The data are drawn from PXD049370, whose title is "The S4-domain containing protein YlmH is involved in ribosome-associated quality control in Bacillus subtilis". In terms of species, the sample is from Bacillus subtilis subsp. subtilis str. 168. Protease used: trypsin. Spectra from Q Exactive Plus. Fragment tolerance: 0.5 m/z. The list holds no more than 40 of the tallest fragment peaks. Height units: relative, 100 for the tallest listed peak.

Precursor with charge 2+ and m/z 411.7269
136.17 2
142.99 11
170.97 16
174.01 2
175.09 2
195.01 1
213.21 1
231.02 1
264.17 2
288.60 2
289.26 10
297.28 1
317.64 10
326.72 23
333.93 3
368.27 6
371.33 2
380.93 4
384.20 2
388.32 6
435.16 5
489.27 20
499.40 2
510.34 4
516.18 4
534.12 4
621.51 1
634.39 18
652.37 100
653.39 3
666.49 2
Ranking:
#1 AVYTVNR (99%)
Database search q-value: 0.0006 | Protein: Uncharacterized protein YkyB (ykyB, P42430) | Taxon: Bacillus subtilis | Neutral mass: 821.439 Da | Order not fixed by the main ion series: A1-V2
Fragment matches:
mz,ion
652.37,y5
326.72,y5++
489.27,y4
634.39,y5-H2O
170.97,b2
142.99,a2
289.26,y2
317.64,y5-H2O++
388.32,y3
435.16,b4
516.18,b5-H2O
534.12,b5
653.39,y5 13C
175.09,y1
136.17,imm. Y